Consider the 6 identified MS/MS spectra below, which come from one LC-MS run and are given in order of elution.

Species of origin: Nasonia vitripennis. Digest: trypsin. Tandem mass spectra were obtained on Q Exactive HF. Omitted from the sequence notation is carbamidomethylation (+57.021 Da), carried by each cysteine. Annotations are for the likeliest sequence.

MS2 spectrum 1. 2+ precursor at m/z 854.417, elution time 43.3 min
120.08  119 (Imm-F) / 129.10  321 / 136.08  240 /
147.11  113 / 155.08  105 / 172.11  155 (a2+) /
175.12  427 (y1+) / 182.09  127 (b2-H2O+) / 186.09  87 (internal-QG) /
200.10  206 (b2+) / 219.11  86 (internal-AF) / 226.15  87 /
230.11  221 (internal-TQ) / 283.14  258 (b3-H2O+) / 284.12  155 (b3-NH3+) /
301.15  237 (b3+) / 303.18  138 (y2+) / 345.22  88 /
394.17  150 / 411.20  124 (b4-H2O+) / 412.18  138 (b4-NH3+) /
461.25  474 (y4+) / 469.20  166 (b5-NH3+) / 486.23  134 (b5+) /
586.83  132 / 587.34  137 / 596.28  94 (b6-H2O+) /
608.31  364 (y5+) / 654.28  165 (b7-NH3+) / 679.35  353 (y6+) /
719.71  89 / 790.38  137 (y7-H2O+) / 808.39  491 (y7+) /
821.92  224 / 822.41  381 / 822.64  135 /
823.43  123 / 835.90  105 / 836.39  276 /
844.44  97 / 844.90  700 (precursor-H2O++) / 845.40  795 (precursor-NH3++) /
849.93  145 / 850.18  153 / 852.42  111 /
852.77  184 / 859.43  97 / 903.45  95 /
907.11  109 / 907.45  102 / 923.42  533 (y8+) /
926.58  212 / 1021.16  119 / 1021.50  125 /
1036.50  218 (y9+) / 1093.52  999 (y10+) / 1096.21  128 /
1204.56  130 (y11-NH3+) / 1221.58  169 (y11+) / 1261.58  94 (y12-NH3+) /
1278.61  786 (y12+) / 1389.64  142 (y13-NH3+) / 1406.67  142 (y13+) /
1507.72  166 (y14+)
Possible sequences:
1) QATQGQGLDEAFGTQR isolated at M+1 0.99

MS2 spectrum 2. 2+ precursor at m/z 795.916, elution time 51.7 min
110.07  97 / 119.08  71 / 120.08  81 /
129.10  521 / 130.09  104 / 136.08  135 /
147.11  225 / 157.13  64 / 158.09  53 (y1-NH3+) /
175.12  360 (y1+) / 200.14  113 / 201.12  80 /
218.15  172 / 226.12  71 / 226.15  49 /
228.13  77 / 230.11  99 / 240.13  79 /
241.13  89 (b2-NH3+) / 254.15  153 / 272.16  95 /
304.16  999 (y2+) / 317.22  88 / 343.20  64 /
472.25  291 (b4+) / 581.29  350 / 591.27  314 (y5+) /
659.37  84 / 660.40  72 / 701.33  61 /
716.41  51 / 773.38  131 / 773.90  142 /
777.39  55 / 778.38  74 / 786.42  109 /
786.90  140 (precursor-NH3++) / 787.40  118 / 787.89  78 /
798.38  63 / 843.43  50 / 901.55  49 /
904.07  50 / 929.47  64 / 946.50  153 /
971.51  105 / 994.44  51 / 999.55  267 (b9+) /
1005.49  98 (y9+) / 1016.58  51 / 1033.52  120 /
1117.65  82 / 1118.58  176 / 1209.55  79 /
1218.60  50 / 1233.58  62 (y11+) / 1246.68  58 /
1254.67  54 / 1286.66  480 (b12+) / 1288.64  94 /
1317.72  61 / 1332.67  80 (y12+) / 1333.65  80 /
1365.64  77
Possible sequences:
1) TRVDISVLDTADER isolated at M+1 0.99

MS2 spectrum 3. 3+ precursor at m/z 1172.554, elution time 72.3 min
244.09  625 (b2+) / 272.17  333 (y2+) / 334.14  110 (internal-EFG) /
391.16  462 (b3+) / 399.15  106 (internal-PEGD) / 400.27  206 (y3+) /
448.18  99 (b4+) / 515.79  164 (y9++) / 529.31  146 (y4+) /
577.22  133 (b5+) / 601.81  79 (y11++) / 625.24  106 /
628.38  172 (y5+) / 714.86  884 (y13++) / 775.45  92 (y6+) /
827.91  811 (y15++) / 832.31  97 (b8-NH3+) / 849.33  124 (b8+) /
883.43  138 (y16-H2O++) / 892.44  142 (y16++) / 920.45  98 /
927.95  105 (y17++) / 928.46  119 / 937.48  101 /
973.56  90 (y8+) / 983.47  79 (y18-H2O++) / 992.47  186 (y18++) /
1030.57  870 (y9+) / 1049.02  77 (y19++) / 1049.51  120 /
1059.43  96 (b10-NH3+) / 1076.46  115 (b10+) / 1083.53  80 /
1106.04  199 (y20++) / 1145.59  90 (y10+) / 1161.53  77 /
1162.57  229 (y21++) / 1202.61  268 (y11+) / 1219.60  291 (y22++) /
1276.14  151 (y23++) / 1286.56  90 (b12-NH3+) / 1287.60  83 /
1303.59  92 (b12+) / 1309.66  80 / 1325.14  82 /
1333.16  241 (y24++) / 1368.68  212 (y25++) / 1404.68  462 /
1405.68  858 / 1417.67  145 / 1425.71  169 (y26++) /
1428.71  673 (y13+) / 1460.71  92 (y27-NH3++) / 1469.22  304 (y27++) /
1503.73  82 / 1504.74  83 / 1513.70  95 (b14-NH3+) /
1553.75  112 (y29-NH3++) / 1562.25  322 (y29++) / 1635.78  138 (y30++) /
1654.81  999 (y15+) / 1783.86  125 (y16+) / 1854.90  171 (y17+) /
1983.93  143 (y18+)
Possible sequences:
1) NEFGESNANLNLNIEAEPEPEGDGPTFVEKPR isolated at M+2 0.99

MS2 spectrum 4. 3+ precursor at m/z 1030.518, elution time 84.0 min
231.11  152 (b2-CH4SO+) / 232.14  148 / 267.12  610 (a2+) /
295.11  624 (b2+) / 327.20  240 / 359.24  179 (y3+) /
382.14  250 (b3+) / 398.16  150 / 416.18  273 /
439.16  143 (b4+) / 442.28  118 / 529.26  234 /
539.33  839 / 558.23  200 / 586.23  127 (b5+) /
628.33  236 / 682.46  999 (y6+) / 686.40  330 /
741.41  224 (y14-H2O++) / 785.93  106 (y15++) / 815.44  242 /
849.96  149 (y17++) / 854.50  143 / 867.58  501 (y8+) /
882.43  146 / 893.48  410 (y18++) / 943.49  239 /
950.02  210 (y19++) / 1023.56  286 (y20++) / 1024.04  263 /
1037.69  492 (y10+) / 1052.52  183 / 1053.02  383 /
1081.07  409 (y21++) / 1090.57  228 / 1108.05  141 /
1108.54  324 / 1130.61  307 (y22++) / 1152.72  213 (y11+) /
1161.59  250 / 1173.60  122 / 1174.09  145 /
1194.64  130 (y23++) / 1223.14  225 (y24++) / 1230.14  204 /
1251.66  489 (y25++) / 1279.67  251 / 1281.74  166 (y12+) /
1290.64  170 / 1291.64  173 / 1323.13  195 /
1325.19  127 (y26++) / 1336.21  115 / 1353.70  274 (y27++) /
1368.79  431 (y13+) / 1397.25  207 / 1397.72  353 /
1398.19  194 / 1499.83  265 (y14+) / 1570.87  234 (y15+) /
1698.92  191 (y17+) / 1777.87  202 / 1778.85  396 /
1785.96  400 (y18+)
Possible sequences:
1) M(ox)FSGFGGQVDFISGAAMSEDGLGKPIIALR isolated at M+2 0.99
Protein's organism: Nasonia vitripennis

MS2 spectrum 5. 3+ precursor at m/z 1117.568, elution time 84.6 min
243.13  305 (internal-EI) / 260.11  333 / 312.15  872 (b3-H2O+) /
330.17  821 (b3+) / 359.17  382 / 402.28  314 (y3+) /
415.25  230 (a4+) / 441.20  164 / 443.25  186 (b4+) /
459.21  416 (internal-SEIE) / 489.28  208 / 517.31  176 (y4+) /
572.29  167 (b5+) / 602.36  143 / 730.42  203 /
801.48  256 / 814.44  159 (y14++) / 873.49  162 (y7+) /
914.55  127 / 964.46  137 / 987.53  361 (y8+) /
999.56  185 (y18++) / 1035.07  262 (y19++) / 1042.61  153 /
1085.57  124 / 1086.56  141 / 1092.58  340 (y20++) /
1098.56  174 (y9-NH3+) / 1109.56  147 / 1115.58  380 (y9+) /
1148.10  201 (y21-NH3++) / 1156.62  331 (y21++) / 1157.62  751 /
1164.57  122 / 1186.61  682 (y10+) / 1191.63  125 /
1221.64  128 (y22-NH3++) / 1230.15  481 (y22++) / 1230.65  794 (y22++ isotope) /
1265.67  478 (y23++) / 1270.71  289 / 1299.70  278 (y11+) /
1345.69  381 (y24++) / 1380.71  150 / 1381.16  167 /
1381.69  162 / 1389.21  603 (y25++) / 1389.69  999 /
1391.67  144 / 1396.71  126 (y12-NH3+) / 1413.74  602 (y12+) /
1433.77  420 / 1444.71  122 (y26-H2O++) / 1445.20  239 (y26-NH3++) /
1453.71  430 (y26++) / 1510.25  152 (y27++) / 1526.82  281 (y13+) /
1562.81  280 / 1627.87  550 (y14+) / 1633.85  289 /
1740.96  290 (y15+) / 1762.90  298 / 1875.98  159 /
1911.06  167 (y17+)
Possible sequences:
1) ISEIESCAFQDASGLLTLNLAQNNLEDVKR isolated at M+2 0.99
Protein's organism: Nasonia vitripennis

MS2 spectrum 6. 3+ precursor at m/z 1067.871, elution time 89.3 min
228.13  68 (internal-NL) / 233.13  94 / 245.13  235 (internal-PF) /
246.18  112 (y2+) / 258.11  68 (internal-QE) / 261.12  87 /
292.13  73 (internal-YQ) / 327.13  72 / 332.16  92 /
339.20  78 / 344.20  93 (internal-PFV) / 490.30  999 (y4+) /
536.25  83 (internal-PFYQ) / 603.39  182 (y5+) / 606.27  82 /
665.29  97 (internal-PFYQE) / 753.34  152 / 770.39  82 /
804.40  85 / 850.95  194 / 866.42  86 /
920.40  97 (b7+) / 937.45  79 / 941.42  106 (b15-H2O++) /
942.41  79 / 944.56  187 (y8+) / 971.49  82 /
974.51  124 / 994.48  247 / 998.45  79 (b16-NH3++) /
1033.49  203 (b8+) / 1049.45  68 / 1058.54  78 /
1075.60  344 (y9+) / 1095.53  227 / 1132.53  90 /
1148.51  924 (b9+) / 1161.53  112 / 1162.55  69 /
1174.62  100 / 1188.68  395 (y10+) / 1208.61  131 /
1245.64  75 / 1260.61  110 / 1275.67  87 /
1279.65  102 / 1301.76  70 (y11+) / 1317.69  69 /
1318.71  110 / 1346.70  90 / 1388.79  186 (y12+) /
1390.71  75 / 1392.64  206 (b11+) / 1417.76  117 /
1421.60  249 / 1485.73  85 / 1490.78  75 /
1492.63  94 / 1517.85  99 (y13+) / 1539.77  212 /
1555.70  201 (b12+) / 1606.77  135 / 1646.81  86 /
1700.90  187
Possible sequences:
1) VRDFCQNLDPFYQESIIMNNILPFVK isolated at M+1 0.98
Protein's organism: Nasonia vitripennis